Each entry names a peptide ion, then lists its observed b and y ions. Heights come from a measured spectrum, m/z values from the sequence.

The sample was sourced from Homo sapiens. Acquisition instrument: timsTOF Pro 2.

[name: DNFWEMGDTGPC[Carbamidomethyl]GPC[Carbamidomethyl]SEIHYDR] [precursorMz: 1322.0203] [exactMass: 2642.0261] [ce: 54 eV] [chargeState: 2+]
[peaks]
377.146/52 = b3
453.209/64 = y3
563.225/31 = b4
590.268/100 = y4
692.267/89 = b5
703.352/48 = y5
823.308/23 = b6
880.329/27 = b7
919.427/56 = y7
995.356/55 = b8
1079.458/79 = y8
1153.426/45 = b10
1176.510/38 = y9
1233.532/75 = y10
1393.562/19 = y11
1410.509/57 = b12
1490.615/64 = y12
1547.637/30 = y13
1648.684/28 = y14

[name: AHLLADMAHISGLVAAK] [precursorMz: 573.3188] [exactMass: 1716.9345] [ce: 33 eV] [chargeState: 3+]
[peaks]
209.103/53 = b2
289.187/49 = y3
322.187/49 = b3
388.255/42 = y4
435.271/42 = b4
448.272/41 = y9 2+
480.740/49 = b9 2+
506.309/28 = b5
537.282/3 = b10 2+
558.361/17 = y6
606.824/44 = y12 2+
609.308/59 = b12 2+
621.336/74 = b6
642.342/38 = y13 2+
645.393/51 = y7
698.884/48 = y14 2+
750.903/19 = b15 2+
752.376/100 = b7
755.427/47 = y15 2+
758.477/21 = y8
823.413/51 = b8
895.536/3 = y9
966.573/35 = y10
1097.614/22 = y11
1212.641/22 = y12
1283.678/26 = y13

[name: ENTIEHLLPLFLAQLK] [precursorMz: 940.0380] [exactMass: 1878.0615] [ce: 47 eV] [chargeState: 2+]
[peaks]
260.197/50 = y2
345.140/56 = b3
388.255/20 = y3
458.225/62 = b4
459.293/9 = y4
572.377/48 = y5
587.267/52 = b5
719.445/34 = y6
724.326/41 = b6
837.410/60 = b7
929.582/100 = y8
950.494/71 = b8
1042.666/52 = y9
1155.750/50 = y10
1160.631/57 = b10
1292.809/46 = y11
1307.699/10 = b11
1421.851/24 = y12
1619.879/21 = b14